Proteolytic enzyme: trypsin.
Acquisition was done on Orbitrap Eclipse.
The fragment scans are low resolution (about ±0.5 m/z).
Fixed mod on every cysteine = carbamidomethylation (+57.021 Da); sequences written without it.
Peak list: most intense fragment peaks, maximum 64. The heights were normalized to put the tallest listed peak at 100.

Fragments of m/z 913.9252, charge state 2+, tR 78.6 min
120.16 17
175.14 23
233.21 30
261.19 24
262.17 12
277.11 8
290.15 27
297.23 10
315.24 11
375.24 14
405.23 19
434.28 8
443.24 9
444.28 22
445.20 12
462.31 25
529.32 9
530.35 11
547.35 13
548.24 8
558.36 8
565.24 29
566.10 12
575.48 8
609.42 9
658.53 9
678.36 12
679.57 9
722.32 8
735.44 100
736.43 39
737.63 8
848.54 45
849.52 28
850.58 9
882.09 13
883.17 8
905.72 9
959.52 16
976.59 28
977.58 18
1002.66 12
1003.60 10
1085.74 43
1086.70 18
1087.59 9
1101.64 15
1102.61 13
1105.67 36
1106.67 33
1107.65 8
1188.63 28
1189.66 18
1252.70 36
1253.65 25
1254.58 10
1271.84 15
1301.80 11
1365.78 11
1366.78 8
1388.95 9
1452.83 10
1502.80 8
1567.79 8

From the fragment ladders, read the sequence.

The precursor's neutral mass is 1825.836 Da, given m/z 913.9252 and charge 2+.

y ladder as read from the C-terminus, with water plus a proton (19.018) as the base:
y1 175.14: +156.12 = R
y2 290.15: +115.01 = D
y3 405.23: +115.08 = D
y4 565.24: +160.01 = C(+57.02)
y5 678.36: +113.12 = L/I
y6 735.44: +57.08 = G
y7 848.54: +113.10 = L/I
y8 976.59: +128.05 = K/Q
y9 1105.67: +129.08 = E
y10 1252.70: +147.03 = a gap consistent with F, or M(+15.99)
y11 1365.78: +113.08 = L/I
y12 1452.83: +87.05 = S
Difference between MH+ and the last y ion: 374.01 = a gap (residues unknown)

Start at 1.007 (a proton) and follow the b series from the N-terminus:
b2 261.19: +260.18 = possibly E + M, or F + L/I, or L/I + M(+15.99), or P + Y (order not shown)
b3 375.24: +114.05 = N
b4 462.31: +87.07 = S
b5 575.48: +113.17 = L/I
b6 722.32: +146.84 = a gap consistent with F, or M(+15.99)

Putting the steps together: (260.18 Da)NSL(146.84 Da)E(K/Q)LGLCDDR. This is not a full sequence. Each L may be isoleucine.

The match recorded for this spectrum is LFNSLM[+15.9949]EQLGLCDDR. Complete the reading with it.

LF accounts for the 260.18 gap (calc. 260.152).
M[+15.9949] accounts for the 146.84 gap (calc. 147.035).
Calculated mass 1825.834 Da; observed 1825.836 Da.

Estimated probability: 0.99
Annotated peaks:
y6+ 735.44
y7+ 848.54
y6+ M+1 736.43
y10+ 1252.70
y9+ 1105.67
a2+ 233.21
y4+ 565.24
y8+ 976.59
y7+ M+1 849.52
y2+ 290.15
y10+ M+1 1253.65
b4+ 462.31
b2+ 261.19
y1+ 175.14
b4-H2O+ 444.28
y3+ 405.23
y8+ M+1 977.58
immonium F 120.16
y8-NH3+ 959.52
b3+ 375.24
a5+ or y4-H2O+ 547.35
y4+ M+1 566.10
y5+ 678.36
y11+ 1365.78
y12+ 1452.83
b5+ 575.48
b5-NH3+ 558.36
y11+ M+1 1366.78
b6+ 722.32
a4+ 434.28